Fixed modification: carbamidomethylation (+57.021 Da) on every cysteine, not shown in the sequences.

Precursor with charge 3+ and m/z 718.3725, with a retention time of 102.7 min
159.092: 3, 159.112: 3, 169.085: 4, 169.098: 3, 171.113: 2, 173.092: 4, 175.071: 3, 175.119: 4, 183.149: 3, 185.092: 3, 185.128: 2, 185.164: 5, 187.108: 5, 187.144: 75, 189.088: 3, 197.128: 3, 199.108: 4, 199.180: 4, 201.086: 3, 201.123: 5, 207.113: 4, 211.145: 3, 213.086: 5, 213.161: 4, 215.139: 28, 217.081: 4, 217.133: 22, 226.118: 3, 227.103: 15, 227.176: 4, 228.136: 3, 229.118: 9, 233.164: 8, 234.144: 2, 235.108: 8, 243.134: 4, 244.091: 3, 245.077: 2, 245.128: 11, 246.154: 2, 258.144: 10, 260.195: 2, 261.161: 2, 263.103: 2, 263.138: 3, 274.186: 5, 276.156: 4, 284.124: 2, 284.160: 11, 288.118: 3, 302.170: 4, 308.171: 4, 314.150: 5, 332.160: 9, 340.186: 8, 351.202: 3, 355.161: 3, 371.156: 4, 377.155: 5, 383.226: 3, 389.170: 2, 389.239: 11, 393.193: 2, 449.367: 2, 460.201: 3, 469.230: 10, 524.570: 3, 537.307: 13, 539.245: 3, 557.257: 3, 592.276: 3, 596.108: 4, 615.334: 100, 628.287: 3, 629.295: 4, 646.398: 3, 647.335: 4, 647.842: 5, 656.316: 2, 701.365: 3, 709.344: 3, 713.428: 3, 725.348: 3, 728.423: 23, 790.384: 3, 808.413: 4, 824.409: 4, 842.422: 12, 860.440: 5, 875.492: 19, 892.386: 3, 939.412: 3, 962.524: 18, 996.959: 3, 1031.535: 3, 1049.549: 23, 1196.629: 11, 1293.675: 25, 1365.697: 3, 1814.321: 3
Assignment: TISVATSEAPFSSFIPEIEK
Est. probability: 0.99
Modifications: none
Formula: C98H153N21O33
Error: +0.8 ppm
Share of listed intensity explained: 76%
Protein's organism: Giardia intestinalis
Measured neutral mass: 2152.096 Da
Termini: one end was not made by the enzyme
Annotation:
int SV-CO 159.112
int AP 169.098
int VA 171.113
int AT 173.092
int SS 175.071
int IP-CO 183.149
int SV 187.108
a2 187.144
int TS 189.088
b2-H2O 197.128
int PE-CO 199.108
int EA 201.086
int IS 201.123
int FS-CO 207.113
int IP 211.145
b2 215.139
int SE 217.081
int PF-CO 217.133
int PE 227.103
int FI-CO 233.164
int FS 235.108
int EI 243.134
int PF 245.128
y2-H2O 258.144
int FI 261.161
y2 276.156
b3-H2O 284.160
int SEA 288.118
b3 302.170
y5²⁺ 308.171
int PFS-H2O 314.150
int PFS 332.160
int IPE 340.186
b4-H2O 383.226
int ATSE 389.170
y3 389.239
int PEIE 469.230
y5 615.334
y11²⁺ 647.335
y11²⁺+i 647.842
y6 728.423
b9-H2O 842.422
b9 860.440
y7 875.492
y8 962.524
y9-H2O 1031.535
y9 1049.549
y10 1196.629
y11 1293.675

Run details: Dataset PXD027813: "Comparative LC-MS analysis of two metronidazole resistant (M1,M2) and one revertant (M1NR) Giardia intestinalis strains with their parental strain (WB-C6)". Sample organism: Giardia lamblia ATCC 50803. Conditions of this sample: material: trophozoite cells; medium: TYI-S-33; strain: WB-C6; genotype: parental, metronidazole sensitive. The digest was prepared with trypsin. The measurements used Q Exactive Plus as the mass spectrometer and HCD for fragmentation.